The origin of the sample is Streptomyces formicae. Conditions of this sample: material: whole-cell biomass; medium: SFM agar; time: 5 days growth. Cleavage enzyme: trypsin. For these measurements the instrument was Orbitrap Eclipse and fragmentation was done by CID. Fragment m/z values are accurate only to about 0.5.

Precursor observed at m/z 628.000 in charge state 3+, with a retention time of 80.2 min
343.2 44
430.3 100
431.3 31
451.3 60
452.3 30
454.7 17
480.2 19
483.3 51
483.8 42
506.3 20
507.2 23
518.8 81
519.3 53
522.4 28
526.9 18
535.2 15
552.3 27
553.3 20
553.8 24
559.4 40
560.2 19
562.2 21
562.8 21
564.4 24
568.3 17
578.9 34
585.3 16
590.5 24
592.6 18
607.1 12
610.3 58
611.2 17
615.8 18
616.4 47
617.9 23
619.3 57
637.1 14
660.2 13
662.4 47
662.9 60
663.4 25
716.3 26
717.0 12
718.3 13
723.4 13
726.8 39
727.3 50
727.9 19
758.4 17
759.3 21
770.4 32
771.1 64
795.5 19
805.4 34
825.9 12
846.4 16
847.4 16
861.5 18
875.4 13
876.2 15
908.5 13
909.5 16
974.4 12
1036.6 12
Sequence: [+304.2071]-LFTELGASEAESPAR (90%)
Elemental formula: C76[13C]7H133N19[15N]2O28
Calculated mass: 1880.9804 Da
Bond coverage: 7 of 14
Protein: Transcriptional regulator, GntR family (KY5_7941, A0A291QMM7)
Protein positions: 171-185
Species: Streptomyces formicae
Measured neutral mass: 1880.978 Da
Residues the ladder does not order: L1-E4, G6-A7, E9-A10, P13-R15
Assigned peaks:
y3 343.2
y4 430.3
y5 559.4
y7 759.3
y8 846.4
y10 974.4
b4 795.5
b5 908.5
b7 1036.6
b7(2+) 518.8
b10(2+) 662.4
b11(2+) 727.3
b12(2+) 770.4
y4 isotope 431.3
y5 isotope 560.2